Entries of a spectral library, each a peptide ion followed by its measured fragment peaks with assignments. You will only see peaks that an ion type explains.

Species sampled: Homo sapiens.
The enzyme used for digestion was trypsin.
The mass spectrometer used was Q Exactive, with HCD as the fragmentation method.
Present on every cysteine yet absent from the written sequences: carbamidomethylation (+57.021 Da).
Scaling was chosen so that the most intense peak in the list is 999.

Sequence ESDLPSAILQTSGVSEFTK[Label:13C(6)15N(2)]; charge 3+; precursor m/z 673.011
[
#1 [101.071,422] Q immonium
#2 [102.055,304] a1
#3 [120.081,999] F immonium
#4 [137.116,457] y1-H2O
#5 [155.127,400] y1
#6 [189.088,153] a2
#7 [199.071,165] b2-H2O
#8 [217.081,199] b2
#9 [238.118,398] internal PSA-H2O
#10 [256.129,562] internal PSA
#11 [256.173,279] y2
#12 [314.098,341] b3-H2O
#13 [332.107,382] b3
#14 [369.212,472] internal LPSA
#15 [403.243,315] y3
#16 [427.179,159] b4-H2O
#17 [482.299,183] internal PSAIL
#18 [619.317,476] y5
#19 [700.309,233] b7
#20 [775.407,349] y7
#21 [813.387,217] b8
#22 [862.437,389] y8
#23 [963.483,445] y9
#24 [1074.519,242] y10-NH3
#25 [1091.550,146] y10
]
Probability: 0.99

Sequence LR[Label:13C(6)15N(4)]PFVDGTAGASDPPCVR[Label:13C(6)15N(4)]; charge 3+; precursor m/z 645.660
[
#1 [101.071,102] internal AG-CO
#2 [120.081,100] F immonium
#3 [129.066,69] internal AG
#4 [131.081,35] internal GT-CO
#5 [133.043,39] C(cam) immonium
#6 [159.076,28] internal GT
#7 [185.127,79] y1
#8 [212.103,49] internal GTA-H2O
#9 [217.133,47] internal PF-CO
#10 [230.114,37] internal GTA
#11 [245.128,53] internal PF
#12 [263.174,128] b2-NH3
#13 [271.143,27] y4 2+
#14 [280.200,73] b2
#15 [319.669,235] y5 2+
#16 [439.741,58] b8-H2O 2+
#17 [448.746,37] b8 2+
#18 [475.260,44] b9-H2O 2+
#19 [512.776,43] b10 2+
#20 [541.279,182] y4
#21 [623.391,44] b5
#22 [638.330,999] y5
#23 [738.417,99] b6
#24 [753.361,32] y6
#25 [795.436,54] b7
#26 [868.492,32] a8
#27 [878.476,81] b8-H2O
#28 [896.486,67] b8
#29 [939.531,42] a9
#30 [967.525,40] b9
#31 [968.442,39] y9
#32 [1024.545,95] b10
#33 [1297.640,33] b13
]
Probability: 0.99